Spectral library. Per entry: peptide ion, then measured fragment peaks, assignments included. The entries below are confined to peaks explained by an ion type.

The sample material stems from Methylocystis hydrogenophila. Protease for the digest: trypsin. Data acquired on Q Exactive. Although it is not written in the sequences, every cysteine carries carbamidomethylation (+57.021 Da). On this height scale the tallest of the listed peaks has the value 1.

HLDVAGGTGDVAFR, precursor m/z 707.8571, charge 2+
  110.072 0.836 <Imm-H>
  120.081 0.028 <Imm-F>
  171.113 0.031 <internal-VA>
  175.119 0.148 <y1+>
  223.155 0.731 <a2+>
  251.150 0.908 <b2+>
  348.167 0.206 <b3-H2O+>
  366.177 0.350 <b3+>
  393.224 0.033 <y3+>
  437.254 0.096 <a4+>
  465.246 0.224 <b4+>
  492.293 0.262 <y4+>
  508.288 0.044 <a5+>
  536.282 0.161 <b5+>
  593.308 0.047 <b6+>
  664.343 0.054 <y6+>
  698.852 0.167 <p-H2O++>
  765.391 0.047 <y7+>
  822.409 0.089 <y8+>
  879.432 0.395 <y9+>
  923.422 0.066 <b10+>
  950.469 0.562 <y10+>
  1049.537 0.300 <y11+>
  1164.565 1.000 <y12+>
  1277.651 0.287 <y13+>
How sure: 99%

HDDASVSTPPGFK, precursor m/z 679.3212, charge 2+
  110.072 1.000 <Imm-H>
  120.081 0.115 <Imm-F>
  129.102 0.282 <y1-H2O+>
  130.086 0.142 <y1-NH3+>
  147.113 0.288 <y1+>
  252.134 0.064 <internal-PPG>
  253.093 0.513 <b2+>
  350.108 0.063 <b3-H2O+>
  351.204 0.070 <y3+>
  368.120 0.164 <b3+>
  439.158 0.137 <b4+>
  448.255 0.198 <y4+>
  508.179 0.069 <b5-H2O+>
  526.186 0.096 <b5+>
  545.308 0.876 <y5+>
  607.245 0.105 <b6-H2O+>
  625.259 0.076 <b6+>
  646.363 0.069 <y6+>
  670.319 0.101 <p-H2O++>
  733.388 0.149 <y7+>
  795.327 0.180 <b8-H2O+>
  813.336 0.136 <b8+>
  832.459 0.088 <y8+>
  919.493 0.125 <y9+>
  990.529 0.097 <y10+>
  1105.553 0.224 <y11+>
  1220.583 0.263 <y12+>
How sure: 99%